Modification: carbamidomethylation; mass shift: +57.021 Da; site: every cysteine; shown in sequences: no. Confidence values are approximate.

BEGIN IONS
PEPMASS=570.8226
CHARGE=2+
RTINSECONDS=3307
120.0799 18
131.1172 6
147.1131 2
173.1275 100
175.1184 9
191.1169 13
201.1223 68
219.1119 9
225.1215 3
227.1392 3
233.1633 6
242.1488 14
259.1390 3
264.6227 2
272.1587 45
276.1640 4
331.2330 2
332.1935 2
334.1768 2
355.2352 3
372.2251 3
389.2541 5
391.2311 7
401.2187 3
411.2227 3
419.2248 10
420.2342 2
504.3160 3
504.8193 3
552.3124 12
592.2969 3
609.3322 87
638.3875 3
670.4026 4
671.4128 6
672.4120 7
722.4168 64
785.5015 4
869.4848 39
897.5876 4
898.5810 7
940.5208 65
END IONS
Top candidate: SLAFIGYLTR, 0.99
PTMs: none; Elemental formula: C54H85N13O14; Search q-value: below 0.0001; Protein's organism: Caenorhabditis elegans; Order not fixed by the main ion series: S1-L2, Y7-L8
Ion assignments:
- F immonium, 120.0799
- a2, 173.1275
- y1, 175.1184
- internal AF-CO, 191.1169
- b2, 201.1223
- internal AF, 219.1119
- y2-NH3, 259.1390
- b3, 272.1587
- y2, 276.1640
- internal LAF, 332.1935
- internal IGY, 334.1768
- y3-NH3, 372.2251
- a4, 391.2311
- b4-H2O, 401.2187
- b4, 419.2248
- y4, 552.3124
- y5, 609.3322
- y6, 722.4168
- y7, 869.4848
- y8, 940.5208

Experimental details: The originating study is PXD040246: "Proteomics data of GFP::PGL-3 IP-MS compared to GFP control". This sample is of Caenorhabditis elegans origin. The proteins had been digested by trypsin. Instrument: Orbitrap Exploris 480 (fragmentation by HCD).